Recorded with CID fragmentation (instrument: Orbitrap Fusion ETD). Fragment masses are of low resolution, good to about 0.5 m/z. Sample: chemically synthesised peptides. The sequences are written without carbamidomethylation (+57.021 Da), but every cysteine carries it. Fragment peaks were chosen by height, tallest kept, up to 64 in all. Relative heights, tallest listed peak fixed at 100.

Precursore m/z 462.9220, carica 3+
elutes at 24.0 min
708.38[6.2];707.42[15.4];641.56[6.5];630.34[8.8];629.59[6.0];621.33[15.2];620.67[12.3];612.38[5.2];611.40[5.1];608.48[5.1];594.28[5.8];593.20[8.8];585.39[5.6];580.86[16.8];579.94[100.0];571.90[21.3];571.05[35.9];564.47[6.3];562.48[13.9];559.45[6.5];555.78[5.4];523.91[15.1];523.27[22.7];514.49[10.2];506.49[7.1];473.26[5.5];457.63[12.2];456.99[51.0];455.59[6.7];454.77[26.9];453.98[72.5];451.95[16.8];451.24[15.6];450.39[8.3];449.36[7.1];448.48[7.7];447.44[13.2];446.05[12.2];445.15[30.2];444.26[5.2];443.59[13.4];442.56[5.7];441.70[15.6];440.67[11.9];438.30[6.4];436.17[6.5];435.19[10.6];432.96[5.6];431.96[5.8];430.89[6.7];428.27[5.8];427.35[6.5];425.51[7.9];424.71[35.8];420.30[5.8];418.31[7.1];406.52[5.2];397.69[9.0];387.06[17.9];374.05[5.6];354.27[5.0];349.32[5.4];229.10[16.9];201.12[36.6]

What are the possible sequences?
{"DLLNHSPHVQVK": "very strong"}

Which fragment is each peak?
m/z 473.26: y4
m/z 707.42: y6
m/z 354.27: y6^2
m/z 397.69: y7^2
m/z 523.27: y9^2
m/z 579.94: y10^2
m/z 387.06: y10^3
m/z 424.71: y11^3
m/z 229.10: b2
m/z 562.48: b10-H2O^2
m/z 201.12: a2
m/z 571.05: b10^2 or y10-H2O^2
m/z 456.99: precursor-H2O^3
m/z 708.38: y6 13C

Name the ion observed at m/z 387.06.
The peak at m/z 387.06 belongs to y10^3, i.e. the last 10 residues (LNHSPHVQVK), charge 3+.

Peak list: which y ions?
y4, y6, y7, y9, y10 and y11.

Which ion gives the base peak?
The signal at m/z 579.94 is annotated y10^2: the last 10 residues (LNHSPHVQVK), charge 2+.

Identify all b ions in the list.
b2.